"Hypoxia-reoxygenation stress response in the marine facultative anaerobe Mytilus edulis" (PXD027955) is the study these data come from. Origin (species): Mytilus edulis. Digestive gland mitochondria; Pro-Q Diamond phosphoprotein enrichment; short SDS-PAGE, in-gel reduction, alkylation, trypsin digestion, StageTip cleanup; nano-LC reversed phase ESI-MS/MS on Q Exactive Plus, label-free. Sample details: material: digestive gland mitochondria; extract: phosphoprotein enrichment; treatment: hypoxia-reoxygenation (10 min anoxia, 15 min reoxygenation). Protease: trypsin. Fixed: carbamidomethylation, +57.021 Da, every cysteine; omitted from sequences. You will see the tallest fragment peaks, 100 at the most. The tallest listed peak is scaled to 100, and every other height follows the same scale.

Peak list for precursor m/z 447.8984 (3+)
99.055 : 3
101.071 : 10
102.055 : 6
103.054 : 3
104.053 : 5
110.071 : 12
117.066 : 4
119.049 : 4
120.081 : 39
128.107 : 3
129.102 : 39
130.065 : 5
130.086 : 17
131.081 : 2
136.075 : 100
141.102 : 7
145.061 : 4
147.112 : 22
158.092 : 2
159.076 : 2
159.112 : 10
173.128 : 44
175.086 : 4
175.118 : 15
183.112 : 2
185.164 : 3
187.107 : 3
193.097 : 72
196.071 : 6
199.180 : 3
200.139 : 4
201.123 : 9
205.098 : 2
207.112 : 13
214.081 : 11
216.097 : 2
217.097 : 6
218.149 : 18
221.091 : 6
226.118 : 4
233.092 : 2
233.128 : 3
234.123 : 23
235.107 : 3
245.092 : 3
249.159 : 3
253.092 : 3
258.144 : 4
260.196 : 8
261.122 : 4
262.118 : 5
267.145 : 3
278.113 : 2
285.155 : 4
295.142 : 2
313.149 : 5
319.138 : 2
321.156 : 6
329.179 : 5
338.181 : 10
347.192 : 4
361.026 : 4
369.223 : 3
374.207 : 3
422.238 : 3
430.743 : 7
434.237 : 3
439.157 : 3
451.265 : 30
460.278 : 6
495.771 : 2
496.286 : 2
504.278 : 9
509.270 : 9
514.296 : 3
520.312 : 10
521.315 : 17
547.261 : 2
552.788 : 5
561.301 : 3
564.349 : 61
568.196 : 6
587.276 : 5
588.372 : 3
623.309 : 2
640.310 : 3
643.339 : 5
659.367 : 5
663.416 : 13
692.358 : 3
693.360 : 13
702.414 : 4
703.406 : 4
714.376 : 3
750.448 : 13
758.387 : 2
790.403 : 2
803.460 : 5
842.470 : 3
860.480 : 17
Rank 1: GYNFGTNKLEAK
Estimated probability: 99%
PTMs: none; Formula: C60H92N16O19; Calculated monoisotopic mass: 1340.6725 Da; Intensity explained: 44%; Backbone bonds with an ion: 10 of 11; Taxon: Mytilus edulis
Assignments: Imm-E = 102.055, Imm-F = 120.081, y1-H2O = 129.102, y1-NH3 = 130.086, Imm-Y = 136.075, y1 = 147.112, a2 = 193.097, y2-H2O = 200.139, y2-NH3 = 201.123, y2 = 218.149, b2 = 221.091, NFG internal = 319.138, y3-H2O = 329.179, y3 = 347.192, y8++ = 430.743, y4 = 460.278, y9-NH3++ = 495.771, y9++ = 504.278, y10-NH3++ = 552.788, y10++ = 561.301, y5 = 588.372, y6 = 702.414, y7 = 803.460, y8-H2O = 842.470, y8 = 860.480
Probably mixed in: GSSVILYR (2+, m/z 447.76): b2 = 145.061, y1 = 175.118, y2 = 338.181, y3 = 451.265, y4 = 564.349, y5 = 663.416, y6 = 750.448